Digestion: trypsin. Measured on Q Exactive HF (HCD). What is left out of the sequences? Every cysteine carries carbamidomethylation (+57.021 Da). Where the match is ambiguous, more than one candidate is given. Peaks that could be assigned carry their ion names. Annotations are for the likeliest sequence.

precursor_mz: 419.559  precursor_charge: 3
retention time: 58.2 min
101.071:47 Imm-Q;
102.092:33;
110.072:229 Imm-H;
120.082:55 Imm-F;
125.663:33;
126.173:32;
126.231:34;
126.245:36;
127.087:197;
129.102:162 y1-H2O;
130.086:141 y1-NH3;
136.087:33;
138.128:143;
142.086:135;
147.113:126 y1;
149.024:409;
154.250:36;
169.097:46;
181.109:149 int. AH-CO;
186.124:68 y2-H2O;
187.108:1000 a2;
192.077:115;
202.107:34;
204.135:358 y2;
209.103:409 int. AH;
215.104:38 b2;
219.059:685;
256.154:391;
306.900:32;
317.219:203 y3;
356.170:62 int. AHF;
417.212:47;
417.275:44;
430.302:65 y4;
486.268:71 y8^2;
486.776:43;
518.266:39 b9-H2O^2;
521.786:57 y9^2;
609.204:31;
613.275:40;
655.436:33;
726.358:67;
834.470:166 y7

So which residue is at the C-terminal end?
Lysine (K).

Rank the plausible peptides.
DVAHFEQLLGK [near certain, 99%]

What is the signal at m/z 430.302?
That peak, m/z 430.302, is y4: the last 4 residues (LLGK), charge 1+.

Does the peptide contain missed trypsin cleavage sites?
The peptide contains none.

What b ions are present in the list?
b2.